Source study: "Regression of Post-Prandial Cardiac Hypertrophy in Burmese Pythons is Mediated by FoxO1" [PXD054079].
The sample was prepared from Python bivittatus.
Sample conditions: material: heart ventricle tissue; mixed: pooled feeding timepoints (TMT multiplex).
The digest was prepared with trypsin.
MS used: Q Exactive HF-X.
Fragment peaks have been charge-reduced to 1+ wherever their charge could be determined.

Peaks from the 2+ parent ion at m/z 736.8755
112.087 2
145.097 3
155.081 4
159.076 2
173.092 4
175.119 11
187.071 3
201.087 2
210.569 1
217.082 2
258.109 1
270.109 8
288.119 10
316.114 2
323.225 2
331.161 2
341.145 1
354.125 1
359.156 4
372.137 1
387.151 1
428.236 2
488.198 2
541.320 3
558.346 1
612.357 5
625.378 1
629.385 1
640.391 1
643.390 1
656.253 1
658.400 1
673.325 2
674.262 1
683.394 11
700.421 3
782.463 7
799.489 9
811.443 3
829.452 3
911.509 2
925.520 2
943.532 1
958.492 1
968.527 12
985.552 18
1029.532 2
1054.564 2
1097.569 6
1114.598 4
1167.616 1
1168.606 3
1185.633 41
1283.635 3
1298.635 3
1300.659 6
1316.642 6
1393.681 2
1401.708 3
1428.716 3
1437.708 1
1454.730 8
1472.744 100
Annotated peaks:
- immonium R-17, 112.087
- a_2, 145.097
- b_2-18, 155.081
- int. DA-28, 159.076
- b_2, 173.092
- y_1, 175.119
- int. DA, 187.071
- int. AE, 201.087
- int. TD, 217.082
- int. AEG, 258.109
- b_3-18, 270.109
- b_3, 288.119
- int. DAE, 316.114
- a_4, 331.161
- b_4-18, 341.145
- b_4, 359.156
- int. AEGE, 387.151
- y_3-17, 428.236
- b_5, 488.198
- y_4-17, 541.320
- y_4, 558.346
- y_5-17, 612.357
- y_5, 629.385
- b_7-18, 656.253
- b_7, 674.262
- y_6-17, 683.394
- y_6, 700.421
- y_7-17, 782.463
- y_7, 799.489
- y_8-17, 911.509
- y_9-17, 968.527
- y_9, 985.552
- y_10-17, 1097.569
- y_10, 1114.598
- y_11-18, 1167.616
- y_11-17, 1168.606
- y_11, 1185.633
- y_12-17, 1283.635
- b_13, 1298.635
- y_12, 1300.659
- y_13, 1401.708
- precursor, 1472.744
Candidate: ATDAEGEVAALNRR
Certainty: 99%
Mods: none; Error: -1.0 ppm; Cleavages seen: 10 of 13; Protein: Tropomyosin alpha-1 chain isoform X1 (LOC103049418, A0A9F2R1H3); Order not fixed by the main ion series: G6-E7, L11-R13